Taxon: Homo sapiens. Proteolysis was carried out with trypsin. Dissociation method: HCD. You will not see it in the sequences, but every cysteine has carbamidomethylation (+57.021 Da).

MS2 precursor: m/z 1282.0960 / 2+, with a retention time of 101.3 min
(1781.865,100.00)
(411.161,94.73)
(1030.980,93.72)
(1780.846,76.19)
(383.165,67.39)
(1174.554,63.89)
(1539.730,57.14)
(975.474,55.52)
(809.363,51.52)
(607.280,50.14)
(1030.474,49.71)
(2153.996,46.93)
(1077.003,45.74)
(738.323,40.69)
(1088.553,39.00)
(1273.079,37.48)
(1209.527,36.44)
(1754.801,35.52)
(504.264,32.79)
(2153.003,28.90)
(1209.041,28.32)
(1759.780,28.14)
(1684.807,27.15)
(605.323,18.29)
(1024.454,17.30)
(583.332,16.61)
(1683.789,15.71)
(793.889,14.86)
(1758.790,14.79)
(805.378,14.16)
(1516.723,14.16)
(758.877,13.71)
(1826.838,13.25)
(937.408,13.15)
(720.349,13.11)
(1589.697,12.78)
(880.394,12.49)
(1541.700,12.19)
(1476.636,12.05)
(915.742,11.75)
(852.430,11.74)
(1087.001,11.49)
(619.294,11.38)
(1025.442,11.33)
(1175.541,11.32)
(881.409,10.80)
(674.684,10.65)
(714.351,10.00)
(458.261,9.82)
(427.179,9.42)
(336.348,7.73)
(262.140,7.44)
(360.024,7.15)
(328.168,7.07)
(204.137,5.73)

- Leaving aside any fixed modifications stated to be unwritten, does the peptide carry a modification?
  Modifications to report: none.

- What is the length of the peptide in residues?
  24 amino acid residues.

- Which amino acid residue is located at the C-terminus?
  K, that is, lysine.

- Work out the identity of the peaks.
  y_2+	262.140
int. PVM	328.168
a_4+	383.165
b_4+	411.161
y_4+	504.264
b_6+	607.280
y_5+	619.294
b_7+	738.323
y_6+	805.378
b_8+	809.363
b_9+	880.394
b_10+	937.408
y_8+	975.474
b_11+	1024.454
b_20++	1030.474
b_20++ iso1	1030.980
y_20++	1077.003
b_21++	1087.001
y_9+	1088.553
b_23++	1209.041
precursor-H2O++	1273.079
y_13+	1539.730
y_15+	1683.789
y_16+	1754.801
b_18+	1758.790
b_18+ iso1	1759.780
y_20+	2153.003
y_20+ iso1	2153.996

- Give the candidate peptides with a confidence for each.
  * TDGHPVMAAGSPCGHIGLWDLEDK - 0.99

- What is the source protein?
  WD repeat-containing protein 36 (WDR36, Q8NI36), residues 243 to 266.